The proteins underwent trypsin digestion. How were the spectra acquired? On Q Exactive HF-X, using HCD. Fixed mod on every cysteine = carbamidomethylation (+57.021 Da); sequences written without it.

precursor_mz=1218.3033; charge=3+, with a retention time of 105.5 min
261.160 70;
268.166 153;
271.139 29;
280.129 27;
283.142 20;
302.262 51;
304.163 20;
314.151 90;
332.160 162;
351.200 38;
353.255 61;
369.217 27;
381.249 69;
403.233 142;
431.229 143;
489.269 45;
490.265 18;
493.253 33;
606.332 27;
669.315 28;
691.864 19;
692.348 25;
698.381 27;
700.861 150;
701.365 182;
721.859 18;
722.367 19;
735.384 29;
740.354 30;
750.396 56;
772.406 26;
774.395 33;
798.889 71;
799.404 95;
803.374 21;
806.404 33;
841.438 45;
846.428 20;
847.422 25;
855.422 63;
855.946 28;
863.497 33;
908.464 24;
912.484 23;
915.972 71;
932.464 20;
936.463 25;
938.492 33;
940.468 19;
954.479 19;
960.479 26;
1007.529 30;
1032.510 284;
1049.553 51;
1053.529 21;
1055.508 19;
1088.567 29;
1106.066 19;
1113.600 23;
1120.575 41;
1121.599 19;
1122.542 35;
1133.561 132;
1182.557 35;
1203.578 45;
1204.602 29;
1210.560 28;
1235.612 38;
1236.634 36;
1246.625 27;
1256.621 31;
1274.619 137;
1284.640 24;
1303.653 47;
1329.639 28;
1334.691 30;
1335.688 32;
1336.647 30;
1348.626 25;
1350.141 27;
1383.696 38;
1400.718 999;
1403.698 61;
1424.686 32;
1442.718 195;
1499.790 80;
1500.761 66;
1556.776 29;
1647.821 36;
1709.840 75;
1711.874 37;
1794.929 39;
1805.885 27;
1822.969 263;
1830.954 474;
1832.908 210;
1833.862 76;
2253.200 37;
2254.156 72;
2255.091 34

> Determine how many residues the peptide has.
It contains 35 residues.

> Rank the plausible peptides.
LFLDVDAGEKDAPAPGLIPSFVPGLTPEAEIFNGR, secure

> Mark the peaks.
493.253 y(4) | 606.332 y(5) | 735.384 y(6) | 806.404 y(7) | 1032.510 y(9) | 1133.561 y(10) | 1246.625 y(11) | 1303.653 y(12) | 1400.718 y(13) | 700.861 y(13)++ | 1499.790 y(14) | 750.396 y(14)++ | 1830.954 y(17) | 915.972 y(17)++ | 261.160 b(2) | 489.269 b(4) | 774.395 b(7) | 960.479 b(9) | 1088.567 b(10) | 1203.578 b(11) | 1274.619 b(12) | 1442.718 b(14) | 721.859 b(14)++ | 798.889 b(16)++ | 1822.969 b(18) | 2253.200 b(22) | 1383.696 y(13)-NH3 | 691.864 y(13)-H2O++ | 692.348 y(13)-NH3++ | 1256.621 b(12)-H2O | 1424.686 b(14)-H2O | 846.428 b(17)-H2O++ | 268.166 int(PGL) | 314.151 int(PSF-H2O) | 332.160 int(PSF) | 381.249 int(PGLI) | 431.229 int(PSFV) | 701.365 y(13)++ 13C | 722.367 b(14)++ 13C

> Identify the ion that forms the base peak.
You are looking at y(13) at m/z 1400.718, which corresponds to the last 13 residues (PGLTPEAEIFNGR), charge 1+.

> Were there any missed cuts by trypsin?
After K10; 1 in total.